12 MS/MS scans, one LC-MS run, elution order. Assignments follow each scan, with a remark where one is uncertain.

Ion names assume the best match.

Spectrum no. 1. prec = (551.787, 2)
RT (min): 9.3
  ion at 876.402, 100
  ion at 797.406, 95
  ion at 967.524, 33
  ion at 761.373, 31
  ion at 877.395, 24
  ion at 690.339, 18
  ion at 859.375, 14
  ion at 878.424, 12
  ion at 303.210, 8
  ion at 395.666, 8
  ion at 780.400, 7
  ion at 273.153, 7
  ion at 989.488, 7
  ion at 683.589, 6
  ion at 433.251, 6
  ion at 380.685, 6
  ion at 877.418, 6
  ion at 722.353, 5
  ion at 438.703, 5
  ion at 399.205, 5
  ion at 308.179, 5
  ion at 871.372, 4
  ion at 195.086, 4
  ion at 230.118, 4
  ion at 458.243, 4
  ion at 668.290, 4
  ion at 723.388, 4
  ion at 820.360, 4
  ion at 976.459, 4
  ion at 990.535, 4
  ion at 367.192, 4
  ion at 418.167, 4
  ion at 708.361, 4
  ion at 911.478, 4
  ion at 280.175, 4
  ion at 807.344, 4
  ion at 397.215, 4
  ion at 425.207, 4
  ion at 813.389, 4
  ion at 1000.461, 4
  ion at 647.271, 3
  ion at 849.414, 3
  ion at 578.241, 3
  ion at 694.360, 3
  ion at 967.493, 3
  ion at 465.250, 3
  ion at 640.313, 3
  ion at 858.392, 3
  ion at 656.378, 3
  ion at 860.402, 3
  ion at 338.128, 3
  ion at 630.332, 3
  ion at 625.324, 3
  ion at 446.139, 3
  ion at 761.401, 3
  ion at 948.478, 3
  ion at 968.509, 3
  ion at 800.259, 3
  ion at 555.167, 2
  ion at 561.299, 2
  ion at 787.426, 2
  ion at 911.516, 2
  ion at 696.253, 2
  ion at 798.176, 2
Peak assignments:
mz,ion
303.210,y2
561.299,y4
690.339,y5
761.373,y6
876.402,y7
438.703,y7^2+
989.488,y8
858.392,y7-H2O
859.375,y7-NH3
Peptide: LIDAEEEKR [confident, 99%]
Intensity explained: 34% | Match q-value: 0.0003 | From protein: Rab GTPase-activating protein 1 (RABGAP1, Q9Y3P9)

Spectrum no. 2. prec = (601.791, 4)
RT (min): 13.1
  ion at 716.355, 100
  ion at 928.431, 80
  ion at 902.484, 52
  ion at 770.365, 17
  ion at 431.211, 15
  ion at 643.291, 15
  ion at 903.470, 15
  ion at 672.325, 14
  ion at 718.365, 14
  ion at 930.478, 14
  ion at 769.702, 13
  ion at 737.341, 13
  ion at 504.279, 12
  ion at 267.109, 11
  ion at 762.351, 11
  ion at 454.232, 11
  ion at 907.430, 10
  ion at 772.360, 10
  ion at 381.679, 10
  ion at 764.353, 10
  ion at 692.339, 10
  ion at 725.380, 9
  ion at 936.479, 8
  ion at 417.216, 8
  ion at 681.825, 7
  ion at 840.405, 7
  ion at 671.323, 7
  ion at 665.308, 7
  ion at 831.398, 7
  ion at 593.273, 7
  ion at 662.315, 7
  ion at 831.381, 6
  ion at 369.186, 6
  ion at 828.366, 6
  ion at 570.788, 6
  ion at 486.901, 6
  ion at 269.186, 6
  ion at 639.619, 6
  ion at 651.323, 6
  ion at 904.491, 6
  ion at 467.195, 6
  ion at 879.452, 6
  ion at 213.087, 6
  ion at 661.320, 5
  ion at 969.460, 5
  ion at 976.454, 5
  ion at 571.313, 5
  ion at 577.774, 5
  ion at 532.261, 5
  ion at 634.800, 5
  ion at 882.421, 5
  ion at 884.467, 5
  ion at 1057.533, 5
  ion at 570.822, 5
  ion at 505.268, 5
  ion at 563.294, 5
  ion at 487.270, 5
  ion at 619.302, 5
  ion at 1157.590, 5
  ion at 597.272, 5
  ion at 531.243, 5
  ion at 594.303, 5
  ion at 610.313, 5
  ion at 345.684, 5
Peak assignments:
mz,ion
692.339,y6
532.261,y10^2+
610.313,y11^2+
907.430,b7
593.273,b9^2+
671.323,b10^2+
662.315,b10-H2O^2+
Peptide: [Acetyl]-MFLTRSEYDRGVNTFSPEGR [tentative, 60%]

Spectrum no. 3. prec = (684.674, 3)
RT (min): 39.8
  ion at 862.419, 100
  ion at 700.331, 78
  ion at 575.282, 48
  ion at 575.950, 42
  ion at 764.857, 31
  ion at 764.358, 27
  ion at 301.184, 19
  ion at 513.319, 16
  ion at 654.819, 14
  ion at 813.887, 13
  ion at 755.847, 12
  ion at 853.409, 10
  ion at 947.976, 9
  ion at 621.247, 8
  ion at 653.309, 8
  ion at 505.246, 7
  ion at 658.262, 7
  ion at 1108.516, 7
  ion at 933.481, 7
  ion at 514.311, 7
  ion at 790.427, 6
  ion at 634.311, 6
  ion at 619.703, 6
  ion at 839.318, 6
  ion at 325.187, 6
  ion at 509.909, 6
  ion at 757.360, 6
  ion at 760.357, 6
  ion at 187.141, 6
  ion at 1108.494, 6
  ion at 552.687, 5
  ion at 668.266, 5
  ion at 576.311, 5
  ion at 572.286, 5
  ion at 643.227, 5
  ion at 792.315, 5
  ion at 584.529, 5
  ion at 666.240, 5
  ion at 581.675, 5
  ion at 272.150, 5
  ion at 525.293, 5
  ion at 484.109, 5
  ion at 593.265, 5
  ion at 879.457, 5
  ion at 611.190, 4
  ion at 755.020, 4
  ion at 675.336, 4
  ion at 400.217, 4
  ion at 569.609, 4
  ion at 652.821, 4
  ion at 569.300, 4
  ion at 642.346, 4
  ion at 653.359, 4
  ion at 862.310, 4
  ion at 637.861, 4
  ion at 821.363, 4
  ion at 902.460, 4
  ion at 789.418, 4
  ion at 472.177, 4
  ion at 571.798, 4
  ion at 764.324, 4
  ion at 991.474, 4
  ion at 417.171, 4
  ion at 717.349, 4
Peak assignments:
mz,ion
272.150,y4^2+
571.798,y10^2+
700.331,y12^2+
764.358,y13^2+
813.887,y14^2+
862.419,y15^2+
525.293,b6
653.359,b7
755.847,y13-NH3^2+
853.409,y15-H2O^2+
325.187,int(PVQ)
764.857,y13^2+ isotope
Peptide: ASGLPVQPC[Carbamidomethyl]C[Carbamidomethyl]ALASPRPDR [fairly confident, 90%]
Intensity explained: 43% | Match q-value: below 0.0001 | From protein: Protein mono-ADP-ribosyltransferase PARP10 (PARP10, Q53GL7)

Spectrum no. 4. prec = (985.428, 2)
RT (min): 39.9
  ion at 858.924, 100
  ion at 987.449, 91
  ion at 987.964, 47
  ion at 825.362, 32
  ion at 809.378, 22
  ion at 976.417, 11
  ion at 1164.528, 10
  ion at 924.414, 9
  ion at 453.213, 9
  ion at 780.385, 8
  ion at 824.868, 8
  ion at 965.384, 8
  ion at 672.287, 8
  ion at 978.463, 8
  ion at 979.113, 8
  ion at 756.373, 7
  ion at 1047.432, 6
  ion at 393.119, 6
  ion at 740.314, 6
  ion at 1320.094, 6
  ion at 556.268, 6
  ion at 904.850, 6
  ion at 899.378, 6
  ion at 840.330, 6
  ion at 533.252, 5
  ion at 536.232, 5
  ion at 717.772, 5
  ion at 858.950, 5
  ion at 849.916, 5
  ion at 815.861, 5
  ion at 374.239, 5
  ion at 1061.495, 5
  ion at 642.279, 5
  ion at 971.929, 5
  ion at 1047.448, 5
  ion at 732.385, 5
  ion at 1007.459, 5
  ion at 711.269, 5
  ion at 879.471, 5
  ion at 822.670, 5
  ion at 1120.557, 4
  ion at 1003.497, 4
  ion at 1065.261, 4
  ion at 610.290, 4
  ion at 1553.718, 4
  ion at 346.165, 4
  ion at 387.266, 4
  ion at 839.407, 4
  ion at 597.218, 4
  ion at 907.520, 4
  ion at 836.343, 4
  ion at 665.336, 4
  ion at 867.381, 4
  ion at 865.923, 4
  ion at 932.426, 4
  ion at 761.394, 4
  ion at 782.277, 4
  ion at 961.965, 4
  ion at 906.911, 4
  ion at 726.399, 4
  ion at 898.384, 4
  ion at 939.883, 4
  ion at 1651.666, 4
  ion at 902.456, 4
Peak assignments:
mz,ion
453.213,y3
809.378,y6
824.868,y14^2+
1047.432,b9
898.384,b16^2+
815.861,y14-H2O^2+
976.417,prec-H2O^2+
Peptide: ASYPC[Carbamidomethyl]MSLHGGIDQYDR [fairly confident, 90%]
Intensity explained: 11% | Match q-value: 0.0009 | From protein: Probable ATP-dependent RNA helicase DDX46 (DDX46, Q7L014)

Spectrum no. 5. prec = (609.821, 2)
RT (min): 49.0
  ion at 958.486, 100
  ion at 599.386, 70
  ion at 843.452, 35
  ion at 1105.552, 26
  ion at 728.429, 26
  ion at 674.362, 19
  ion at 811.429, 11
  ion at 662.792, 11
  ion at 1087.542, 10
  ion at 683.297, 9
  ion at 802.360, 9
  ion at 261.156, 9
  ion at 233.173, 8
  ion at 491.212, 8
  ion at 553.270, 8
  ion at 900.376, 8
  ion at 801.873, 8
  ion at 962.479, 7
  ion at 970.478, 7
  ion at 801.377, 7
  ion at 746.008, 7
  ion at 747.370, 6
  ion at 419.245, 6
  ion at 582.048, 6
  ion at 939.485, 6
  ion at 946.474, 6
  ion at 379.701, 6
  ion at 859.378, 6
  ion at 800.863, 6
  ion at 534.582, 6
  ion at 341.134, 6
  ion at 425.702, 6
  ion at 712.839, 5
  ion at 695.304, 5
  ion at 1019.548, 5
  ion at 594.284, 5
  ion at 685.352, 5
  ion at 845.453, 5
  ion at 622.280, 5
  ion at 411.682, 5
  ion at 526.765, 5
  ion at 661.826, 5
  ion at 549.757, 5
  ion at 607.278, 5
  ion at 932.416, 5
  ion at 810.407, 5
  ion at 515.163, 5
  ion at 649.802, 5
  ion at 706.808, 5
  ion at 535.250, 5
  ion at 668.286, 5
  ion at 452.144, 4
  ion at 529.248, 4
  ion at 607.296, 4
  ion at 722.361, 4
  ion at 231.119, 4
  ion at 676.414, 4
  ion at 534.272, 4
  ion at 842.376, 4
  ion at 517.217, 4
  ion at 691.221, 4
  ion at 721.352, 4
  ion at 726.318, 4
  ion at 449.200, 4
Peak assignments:
mz,ion
599.386,y5
728.429,y6
843.452,y7
958.486,y8
1105.552,y9
553.270,y9^2+
261.156,b2
491.212,b4
1087.542,y9-H2O
Peptide: IFDDEPTIIR [confident, 99%]
Intensity explained: 47% | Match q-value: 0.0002 | From protein: UMP-CMP kinase 2, mitochondrial (CMPK2, Q5EBM0)

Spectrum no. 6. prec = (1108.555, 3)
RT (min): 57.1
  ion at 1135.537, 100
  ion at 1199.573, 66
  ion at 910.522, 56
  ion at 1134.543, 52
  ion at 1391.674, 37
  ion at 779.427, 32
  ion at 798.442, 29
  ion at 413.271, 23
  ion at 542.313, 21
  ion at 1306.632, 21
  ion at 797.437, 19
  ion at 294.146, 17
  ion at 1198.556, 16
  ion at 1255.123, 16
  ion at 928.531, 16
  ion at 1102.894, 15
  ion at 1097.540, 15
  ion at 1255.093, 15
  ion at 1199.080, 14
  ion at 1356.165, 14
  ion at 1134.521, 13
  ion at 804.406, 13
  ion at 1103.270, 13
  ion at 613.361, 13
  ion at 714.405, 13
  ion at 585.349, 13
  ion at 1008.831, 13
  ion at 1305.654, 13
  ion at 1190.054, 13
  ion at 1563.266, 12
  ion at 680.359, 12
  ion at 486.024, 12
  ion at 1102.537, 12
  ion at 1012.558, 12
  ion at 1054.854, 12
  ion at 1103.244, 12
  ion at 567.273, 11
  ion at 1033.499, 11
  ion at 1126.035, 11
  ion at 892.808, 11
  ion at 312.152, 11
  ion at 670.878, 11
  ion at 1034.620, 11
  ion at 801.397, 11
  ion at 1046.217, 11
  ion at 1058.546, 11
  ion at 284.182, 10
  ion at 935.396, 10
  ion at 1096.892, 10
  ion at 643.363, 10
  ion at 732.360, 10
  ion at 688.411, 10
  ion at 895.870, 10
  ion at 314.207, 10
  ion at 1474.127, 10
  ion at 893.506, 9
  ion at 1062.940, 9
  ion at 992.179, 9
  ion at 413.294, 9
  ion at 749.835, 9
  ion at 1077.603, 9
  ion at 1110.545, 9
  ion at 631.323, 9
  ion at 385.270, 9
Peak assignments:
mz,ion
1134.543,y20^2+
1198.556,y21^2+
1255.123,y22^2+
1356.165,y24^2+
1391.674,y25^2+
1008.831,y27^3+
413.271,b4
542.313,b5
613.361,b6
714.405,b7
928.531,b9
1305.654,b24^2+
732.360,y13-NH3^2+
1126.035,y20-NH3^2+
1190.054,y21-NH3^2+
797.437,b8-H2O
910.522,b9-H2O
1102.537,prec-H2O^3+
1102.894,prec-NH3^3+
314.207,int(TVL)
Peptide: VTVLEATTLQPQQSFEAHQDEAVSVTHMVK [fairly confident, 90%]
Intensity explained: 37% | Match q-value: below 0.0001 | From protein: Rho guanine nucleotide exchange factor 10-like protein (ARHGEF10L, Q9HCE6)

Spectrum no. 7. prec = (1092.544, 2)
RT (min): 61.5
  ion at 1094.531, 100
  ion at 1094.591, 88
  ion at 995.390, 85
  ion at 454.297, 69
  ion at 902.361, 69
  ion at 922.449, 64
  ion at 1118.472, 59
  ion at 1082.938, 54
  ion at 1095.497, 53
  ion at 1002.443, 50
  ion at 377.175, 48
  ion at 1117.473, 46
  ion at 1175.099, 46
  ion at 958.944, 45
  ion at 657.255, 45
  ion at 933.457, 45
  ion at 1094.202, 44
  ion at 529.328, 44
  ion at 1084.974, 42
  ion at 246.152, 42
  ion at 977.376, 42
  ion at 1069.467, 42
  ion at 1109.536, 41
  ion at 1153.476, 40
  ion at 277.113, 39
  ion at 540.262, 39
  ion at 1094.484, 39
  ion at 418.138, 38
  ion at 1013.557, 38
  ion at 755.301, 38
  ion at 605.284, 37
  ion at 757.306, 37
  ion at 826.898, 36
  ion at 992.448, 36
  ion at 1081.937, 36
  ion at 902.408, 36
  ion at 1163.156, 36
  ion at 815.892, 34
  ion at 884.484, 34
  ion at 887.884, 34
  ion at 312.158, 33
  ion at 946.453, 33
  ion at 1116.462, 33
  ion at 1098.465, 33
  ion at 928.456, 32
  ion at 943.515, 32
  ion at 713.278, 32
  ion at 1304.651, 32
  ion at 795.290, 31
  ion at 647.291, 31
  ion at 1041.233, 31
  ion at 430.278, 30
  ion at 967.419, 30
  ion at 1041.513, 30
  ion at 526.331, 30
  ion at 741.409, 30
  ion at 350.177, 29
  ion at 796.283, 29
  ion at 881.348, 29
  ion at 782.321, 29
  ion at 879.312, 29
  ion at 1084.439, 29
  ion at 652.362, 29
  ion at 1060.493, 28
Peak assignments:
mz,ion
246.152,y2
430.278,y4
1013.557,y9
922.449,y16^2+
454.297,b4
928.456,b8
526.331,y5-NH3
Peptide: IINLC[Carbamidomethyl]ENADQAHFDLALAR [fairly confident, 90%]
Intensity explained: 12% | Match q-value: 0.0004 | From protein: HEAT repeat-containing protein 5B (HEATR5B, Q9P2D3)

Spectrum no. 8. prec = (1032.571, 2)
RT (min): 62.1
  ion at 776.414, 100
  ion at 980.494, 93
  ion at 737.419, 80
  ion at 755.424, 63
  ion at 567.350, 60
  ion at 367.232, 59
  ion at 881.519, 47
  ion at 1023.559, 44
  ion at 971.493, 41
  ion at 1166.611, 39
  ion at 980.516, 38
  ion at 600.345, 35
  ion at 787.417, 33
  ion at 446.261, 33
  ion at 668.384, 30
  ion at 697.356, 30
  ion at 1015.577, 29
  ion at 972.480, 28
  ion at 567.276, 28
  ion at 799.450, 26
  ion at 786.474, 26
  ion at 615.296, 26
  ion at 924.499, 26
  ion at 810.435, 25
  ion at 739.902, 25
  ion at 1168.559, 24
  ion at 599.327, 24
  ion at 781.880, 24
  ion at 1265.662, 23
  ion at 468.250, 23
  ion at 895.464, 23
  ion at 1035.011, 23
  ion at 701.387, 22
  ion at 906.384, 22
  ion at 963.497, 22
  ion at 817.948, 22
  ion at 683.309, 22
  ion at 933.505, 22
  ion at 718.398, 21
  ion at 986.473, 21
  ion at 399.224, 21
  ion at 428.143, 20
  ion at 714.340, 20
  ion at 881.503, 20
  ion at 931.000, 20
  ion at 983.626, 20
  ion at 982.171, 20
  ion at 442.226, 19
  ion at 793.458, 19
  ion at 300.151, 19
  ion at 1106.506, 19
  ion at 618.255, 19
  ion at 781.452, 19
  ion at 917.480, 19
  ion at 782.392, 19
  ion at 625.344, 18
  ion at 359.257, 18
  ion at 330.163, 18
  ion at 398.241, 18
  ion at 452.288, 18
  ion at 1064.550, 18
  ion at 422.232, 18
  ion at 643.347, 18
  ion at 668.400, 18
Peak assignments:
mz,ion
446.261,y4
786.474,y7
1166.611,y10
1265.662,y11
933.505,y17^2+
799.450,b8
931.000,b17^2+
924.499,y17-H2O^2+
452.288,b5-H2O
781.452,b8-H2O
1023.559,prec-H2O^2+
Peptide: VVALSELSVHNENLLLEGK [fairly confident, 90%]
Intensity explained: 16% | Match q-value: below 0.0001 | From protein: Nesprin-1 (SYNE1, Q8NF91)

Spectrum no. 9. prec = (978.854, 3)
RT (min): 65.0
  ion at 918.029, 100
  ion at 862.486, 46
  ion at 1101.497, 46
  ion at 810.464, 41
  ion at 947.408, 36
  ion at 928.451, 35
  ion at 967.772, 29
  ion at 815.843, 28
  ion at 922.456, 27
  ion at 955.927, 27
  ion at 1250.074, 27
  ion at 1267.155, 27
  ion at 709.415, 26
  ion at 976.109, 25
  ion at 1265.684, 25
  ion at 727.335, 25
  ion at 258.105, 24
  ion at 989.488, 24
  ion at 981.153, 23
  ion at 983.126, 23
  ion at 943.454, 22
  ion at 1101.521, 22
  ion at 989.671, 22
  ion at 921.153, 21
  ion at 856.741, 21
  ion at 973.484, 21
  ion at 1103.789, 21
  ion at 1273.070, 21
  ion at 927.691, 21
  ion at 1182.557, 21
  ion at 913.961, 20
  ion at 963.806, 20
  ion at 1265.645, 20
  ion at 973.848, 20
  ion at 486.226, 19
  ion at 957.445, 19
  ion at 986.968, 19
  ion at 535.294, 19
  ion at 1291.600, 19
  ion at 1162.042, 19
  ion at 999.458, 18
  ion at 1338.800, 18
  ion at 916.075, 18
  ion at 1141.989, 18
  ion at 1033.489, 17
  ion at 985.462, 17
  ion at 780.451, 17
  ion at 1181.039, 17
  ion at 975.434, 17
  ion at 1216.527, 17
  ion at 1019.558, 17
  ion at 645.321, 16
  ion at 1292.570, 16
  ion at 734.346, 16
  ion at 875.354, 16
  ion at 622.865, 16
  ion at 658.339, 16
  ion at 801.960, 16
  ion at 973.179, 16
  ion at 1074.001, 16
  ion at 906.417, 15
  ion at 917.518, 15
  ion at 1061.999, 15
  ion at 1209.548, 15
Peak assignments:
mz,ion
1101.521,y9
658.339,y11^2+
1265.645,y23^2+
709.415,b13^2+
810.464,b15^2+
917.518,b17^2+
801.960,b15-NH3^2+
973.179,prec-NH3^3+
Peptide: YLKPILTHSGPPLTTTLPEWC[Carbamidomethyl]GPISR [tentative, 60%]

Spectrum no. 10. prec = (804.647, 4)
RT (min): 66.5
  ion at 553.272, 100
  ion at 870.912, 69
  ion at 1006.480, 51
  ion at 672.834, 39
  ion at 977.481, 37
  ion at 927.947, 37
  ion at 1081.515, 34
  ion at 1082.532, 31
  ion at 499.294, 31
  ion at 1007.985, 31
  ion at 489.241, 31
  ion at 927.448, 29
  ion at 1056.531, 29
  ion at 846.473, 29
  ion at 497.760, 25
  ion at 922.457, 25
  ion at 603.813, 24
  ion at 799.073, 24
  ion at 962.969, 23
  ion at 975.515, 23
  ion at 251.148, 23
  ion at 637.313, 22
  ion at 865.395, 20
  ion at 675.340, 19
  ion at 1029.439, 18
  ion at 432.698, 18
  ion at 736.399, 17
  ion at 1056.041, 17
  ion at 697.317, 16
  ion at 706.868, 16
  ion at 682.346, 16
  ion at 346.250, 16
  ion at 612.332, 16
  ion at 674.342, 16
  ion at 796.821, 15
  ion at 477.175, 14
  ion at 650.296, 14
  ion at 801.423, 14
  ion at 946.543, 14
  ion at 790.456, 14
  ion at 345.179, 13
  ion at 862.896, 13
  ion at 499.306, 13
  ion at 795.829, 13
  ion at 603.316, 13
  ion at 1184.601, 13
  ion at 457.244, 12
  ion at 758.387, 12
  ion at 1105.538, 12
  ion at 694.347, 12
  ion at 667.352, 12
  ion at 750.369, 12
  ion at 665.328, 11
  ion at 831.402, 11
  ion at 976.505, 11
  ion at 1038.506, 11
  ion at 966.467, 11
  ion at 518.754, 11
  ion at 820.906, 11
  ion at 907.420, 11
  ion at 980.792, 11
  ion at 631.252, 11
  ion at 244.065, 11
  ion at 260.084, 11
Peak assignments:
mz,ion
1029.439,y8
697.317,y11^2+
870.912,y14^2+
927.448,y15^2+
962.969,y16^2+
1006.480,y17^2+
650.296,b5
432.698,b7^2+
977.481,b8
489.241,b8^2+
1105.538,b9
553.272,b9^2+
637.313,b11-H2O^2+
672.834,b12-H2O^2+
927.947,y15^2+ isotope
Peptide: FLHDHVDLQVSALYALQVHC[Carbamidomethyl]YNSNFPK [fairly confident, 90%]
Intensity explained: 39% | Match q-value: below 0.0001 | From protein: Eukaryotic translation initiation factor 4 gamma 2 (EIF4G2, P78344)

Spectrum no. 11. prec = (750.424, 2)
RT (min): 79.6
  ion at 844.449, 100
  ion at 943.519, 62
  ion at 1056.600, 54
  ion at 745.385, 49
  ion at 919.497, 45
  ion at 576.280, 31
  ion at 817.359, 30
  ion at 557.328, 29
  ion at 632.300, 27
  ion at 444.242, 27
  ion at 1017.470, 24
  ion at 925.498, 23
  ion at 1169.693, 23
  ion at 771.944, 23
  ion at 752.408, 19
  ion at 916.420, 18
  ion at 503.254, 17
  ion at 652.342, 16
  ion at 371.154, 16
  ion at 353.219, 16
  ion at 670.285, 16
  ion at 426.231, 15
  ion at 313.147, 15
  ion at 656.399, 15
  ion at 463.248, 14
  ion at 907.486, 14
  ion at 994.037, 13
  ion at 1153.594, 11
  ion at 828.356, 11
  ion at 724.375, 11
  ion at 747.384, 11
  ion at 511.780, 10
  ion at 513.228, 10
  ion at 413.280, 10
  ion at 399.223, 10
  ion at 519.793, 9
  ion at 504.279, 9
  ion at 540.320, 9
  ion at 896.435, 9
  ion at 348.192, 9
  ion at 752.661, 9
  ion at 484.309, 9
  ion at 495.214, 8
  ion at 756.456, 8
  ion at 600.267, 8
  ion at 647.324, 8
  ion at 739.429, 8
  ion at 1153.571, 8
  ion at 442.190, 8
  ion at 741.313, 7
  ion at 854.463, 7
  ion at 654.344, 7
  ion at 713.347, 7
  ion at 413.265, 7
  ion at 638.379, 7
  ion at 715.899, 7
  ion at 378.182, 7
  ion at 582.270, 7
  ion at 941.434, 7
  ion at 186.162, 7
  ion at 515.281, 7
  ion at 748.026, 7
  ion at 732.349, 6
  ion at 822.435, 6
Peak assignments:
mz,ion
503.254,y4
632.300,y5
745.385,y6
844.449,y7
943.519,y8
1056.600,y9
1169.693,y10
444.242,b5
557.328,b6
656.399,b7
925.498,y8-H2O
519.793,y9-H2O^2+
313.147,b4-H2O
426.231,b5-H2O
638.379,b7-H2O
Peptide: SGSVLLVVLEEAQR [confident, 99%]
Intensity explained: 45% | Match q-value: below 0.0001 | From protein: Cobalamin binding intrinsic factor (CBLIF, P27352)

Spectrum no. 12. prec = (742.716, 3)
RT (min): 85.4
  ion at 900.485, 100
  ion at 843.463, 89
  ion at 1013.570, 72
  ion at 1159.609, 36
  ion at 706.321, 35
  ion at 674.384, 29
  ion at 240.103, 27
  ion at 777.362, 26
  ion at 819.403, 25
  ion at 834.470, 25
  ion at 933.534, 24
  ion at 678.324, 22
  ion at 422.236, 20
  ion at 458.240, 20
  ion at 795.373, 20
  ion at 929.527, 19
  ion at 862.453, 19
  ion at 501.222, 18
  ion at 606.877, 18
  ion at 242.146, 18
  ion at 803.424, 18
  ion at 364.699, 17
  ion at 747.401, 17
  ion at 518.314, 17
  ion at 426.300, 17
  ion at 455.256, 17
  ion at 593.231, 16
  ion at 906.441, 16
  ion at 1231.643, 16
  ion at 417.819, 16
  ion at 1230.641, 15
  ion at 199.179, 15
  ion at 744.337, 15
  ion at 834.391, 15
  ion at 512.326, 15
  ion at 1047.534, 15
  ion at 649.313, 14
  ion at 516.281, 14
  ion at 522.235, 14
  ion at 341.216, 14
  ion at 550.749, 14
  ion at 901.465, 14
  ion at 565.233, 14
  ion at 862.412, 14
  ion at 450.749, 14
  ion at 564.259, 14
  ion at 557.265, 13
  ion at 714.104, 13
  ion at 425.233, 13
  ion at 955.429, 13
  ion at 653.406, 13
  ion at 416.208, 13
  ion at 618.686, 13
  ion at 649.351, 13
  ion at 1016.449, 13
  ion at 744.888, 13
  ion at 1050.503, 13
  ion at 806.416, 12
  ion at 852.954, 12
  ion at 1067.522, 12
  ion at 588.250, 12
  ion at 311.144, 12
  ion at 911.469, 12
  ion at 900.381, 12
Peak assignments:
mz,ion
843.463,y7
422.236,y7^2+
900.485,y8
450.749,y8^2+
1013.570,y9
852.954,y15^2+
522.235,b4
1047.534,y18-H2O^2+
Peptide: NMYLTGLC[Carbamidomethyl]FLLGPTQLTQR [tentative, 60%]

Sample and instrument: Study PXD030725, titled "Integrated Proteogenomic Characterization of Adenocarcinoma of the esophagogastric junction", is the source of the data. Species: Homo sapiens. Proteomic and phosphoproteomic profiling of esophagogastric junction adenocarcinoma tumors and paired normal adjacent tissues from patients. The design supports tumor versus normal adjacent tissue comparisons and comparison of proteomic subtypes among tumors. Recorded for this sample: material: esophagogastric junction tissue. The digesting enzyme was trypsin. The instrument in this experiment was autoflex.